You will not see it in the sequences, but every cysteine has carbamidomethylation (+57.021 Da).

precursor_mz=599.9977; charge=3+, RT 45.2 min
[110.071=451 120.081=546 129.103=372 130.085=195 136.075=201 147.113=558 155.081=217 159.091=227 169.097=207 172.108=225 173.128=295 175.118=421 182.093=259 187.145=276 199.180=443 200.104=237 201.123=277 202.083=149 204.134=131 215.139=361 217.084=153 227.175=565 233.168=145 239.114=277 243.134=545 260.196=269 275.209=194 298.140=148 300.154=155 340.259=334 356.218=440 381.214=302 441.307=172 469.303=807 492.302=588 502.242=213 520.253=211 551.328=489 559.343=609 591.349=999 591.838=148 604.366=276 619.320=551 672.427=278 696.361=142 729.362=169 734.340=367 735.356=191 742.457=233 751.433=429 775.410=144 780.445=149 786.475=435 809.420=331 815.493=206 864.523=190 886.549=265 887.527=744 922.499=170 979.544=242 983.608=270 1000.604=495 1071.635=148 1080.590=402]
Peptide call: HTPPSVVTDLFTDIKK - high
Precursor mass error: +2.2 ppm
Share of listed intensity explained: 27%
Bonds covered: 10 of 15
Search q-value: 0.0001
Protein: Nesprin-2 (SYNE2, F1MF78)
Protein positions: 48-63
Species: Bos taurus
Matched peaks:
  147.113 y1
  619.320 b6
  120.081 immonium F
  110.071 immonium H
  751.433 y6
  1080.590 y9
  129.103 y1-H2O
  381.214 internal PPSV
  239.114 b2
  604.366 y5
  979.544 y8
  502.242 b5-H2O
  520.253 b5
  130.085 y1-NH3
  275.209 y2
  864.523 y7
  780.445 y14++
Further peaks fit a co-eluting peptide: QALTNIGEILK [z=2] - b2 200.104, y2 260.196, y5 559.343, y6 672.427, y7 786.475, y9 1000.604, y10 1071.635

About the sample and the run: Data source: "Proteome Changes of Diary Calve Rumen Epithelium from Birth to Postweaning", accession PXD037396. Sample source (organism): Bos taurus. Recorded for this sample: strain: Holstein; material: rumen epithelium. Digested with trypsin. The fragmentation method was HCD, and the measurements were made on Q Exactive HF.